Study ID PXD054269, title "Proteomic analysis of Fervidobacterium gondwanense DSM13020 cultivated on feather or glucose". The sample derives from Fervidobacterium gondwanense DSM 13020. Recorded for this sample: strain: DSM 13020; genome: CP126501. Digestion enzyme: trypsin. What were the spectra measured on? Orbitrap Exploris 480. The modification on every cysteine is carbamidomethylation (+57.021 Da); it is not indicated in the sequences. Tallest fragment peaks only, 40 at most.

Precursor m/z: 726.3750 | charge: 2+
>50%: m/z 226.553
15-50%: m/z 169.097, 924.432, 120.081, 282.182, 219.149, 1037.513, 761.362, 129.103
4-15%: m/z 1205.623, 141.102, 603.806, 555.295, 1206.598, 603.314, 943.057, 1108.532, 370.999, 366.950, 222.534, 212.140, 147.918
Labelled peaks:
y8: 924.432
immonium F: 120.081
internal PAL: 282.182
a2: 219.149
y9: 1037.513
y7: 761.362
y11: 1205.623
y11^2+: 603.314
y10: 1108.532
Putative IDs:
- FVPALYGEEVEKA (probable, 90%)
Molecular formula: C68H102N14O21
Monoisotopic mass: 1450.7344 Da
Error: +0.7 ppm
Share of listed intensity explained: 40%
Cleavages seen: 5 of 12
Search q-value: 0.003
Protein match: Phosphoglycerate kinase (pgk, A0A1M7T5Y9)
Observed mass: 1450.735 Da
Cleavage: one end was not made by the enzyme
Stretches of unproven order: F1-V2, G7-A13